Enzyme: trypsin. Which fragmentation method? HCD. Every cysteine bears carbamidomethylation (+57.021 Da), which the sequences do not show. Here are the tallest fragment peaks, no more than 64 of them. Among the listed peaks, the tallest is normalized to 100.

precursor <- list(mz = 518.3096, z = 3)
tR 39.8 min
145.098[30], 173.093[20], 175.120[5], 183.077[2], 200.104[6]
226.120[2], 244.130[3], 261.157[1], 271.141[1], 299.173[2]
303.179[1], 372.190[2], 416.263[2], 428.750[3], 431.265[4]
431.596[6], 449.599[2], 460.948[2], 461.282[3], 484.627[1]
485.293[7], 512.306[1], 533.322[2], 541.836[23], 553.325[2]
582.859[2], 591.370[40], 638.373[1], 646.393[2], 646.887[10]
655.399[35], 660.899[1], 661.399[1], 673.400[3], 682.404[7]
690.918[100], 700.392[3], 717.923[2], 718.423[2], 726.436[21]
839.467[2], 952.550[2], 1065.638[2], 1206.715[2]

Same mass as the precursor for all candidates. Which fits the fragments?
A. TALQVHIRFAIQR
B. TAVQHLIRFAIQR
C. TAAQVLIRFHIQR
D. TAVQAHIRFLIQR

Candidate C, TAAQVLIRFHIQR.

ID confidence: 99%
Peak annotations: {"a2+": 145.098, "b2+": 173.093, "y1+": 175.120, "AQ internal": 200.104, "b3-H2O+": 226.120, "b3+": 244.130, "AAQ internal": 271.141, "AQV internal": 299.173, "y2+": 303.179, "b4+": 372.190, "y3+": 416.263, "y6++": 428.750, "y11+++": 460.948, "y11+++ isotope": 461.282, "y12+++": 484.627, "y7++": 485.293, "precursor-H2O+++": 512.306, "y8-NH3++": 533.322, "y8++": 541.836, "y4+": 553.325, "y9-NH3++": 582.859, "y9++": 591.370, "y10-NH3++": 646.887, "y10++": 655.399, "y11-NH3++": 682.404, "y11++": 690.918, "y5+": 700.392, "y12-NH3++": 717.923, "y12-NH3++ isotope": 718.423, "y12++": 726.436, "y6-NH3+": 839.467, "y7-NH3+": 952.550, "y8-NH3+": 1065.638}